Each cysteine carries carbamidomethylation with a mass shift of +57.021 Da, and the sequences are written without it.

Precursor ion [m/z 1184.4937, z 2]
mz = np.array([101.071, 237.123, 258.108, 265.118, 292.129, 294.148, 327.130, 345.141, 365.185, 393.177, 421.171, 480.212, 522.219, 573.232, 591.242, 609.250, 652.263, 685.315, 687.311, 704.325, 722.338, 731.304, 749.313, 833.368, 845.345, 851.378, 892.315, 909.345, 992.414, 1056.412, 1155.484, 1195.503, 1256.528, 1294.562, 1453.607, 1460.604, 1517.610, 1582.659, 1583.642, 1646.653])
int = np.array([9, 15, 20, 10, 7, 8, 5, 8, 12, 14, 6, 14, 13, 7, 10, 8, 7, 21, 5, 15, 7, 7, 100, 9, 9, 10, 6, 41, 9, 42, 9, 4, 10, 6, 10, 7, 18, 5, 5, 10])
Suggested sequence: TYQESLEGGM(+15.99)TVFCPGDDAM(+15.99)K
Conf.: 99%
Other contenders: nothing close
Chemical formula: C98H150N24O38S3 | Error: +1.0 ppm | Explained intensity: 96% | Bond coverage: 15 of 20 | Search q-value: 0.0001 | Stretches of unproven order: T1-Y2, G8-M10, G16-D17, M20-K21
Labelled peaks:
| m/z | ion |
|---|---|
| 101.071 | imm Q |
| 237.123 | a2 |
| 258.108 | internal QE |
| 265.118 | b2 |
| 292.129 | internal YQ |
| 294.148 | y2 |
| 327.130 | internal QES-18 |
| 345.141 | internal QES |
| 365.185 | y3 |
| 393.177 | b3 |
| 421.171 | internal YQE |
| 480.212 | y4 |
| 522.219 | b4 |
| 591.242 | b5-18 |
| 609.250 | b5 |
| 652.263 | y6 |
| 685.315 | y7-64 |
| 704.325 | b6-18 |
| 722.338 | b6 |
| 731.304 | y7-18 |
| 749.313 | y7 |
| 833.368 | b7-18 |
| 845.345 | y8-64 |
| 851.378 | b7 |
| 892.315 | y8-17 |
| 909.345 | y8 |
| 992.414 | y9-64 |
| 1056.412 | y9 |
| 1155.484 | y10 |
| 1195.503 | b11-18 |
| 1256.528 | y11 |
| 1294.562 | b12-18 |
| 1453.607 | y14-64 |
| 1517.610 | y14 |
| 1582.659 | y15-64 |
| 1646.653 | y15 |

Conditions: In terms of species, the sample is from Arabidopsis thaliana. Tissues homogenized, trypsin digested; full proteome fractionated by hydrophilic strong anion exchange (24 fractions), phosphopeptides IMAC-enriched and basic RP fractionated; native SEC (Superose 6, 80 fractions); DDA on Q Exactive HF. Recorded for this sample: strain: Columbia-0; genotype: wild type. Protein cleavage by trypsin. Precursors were fragmented using HCD; instrument: Q Exactive HF.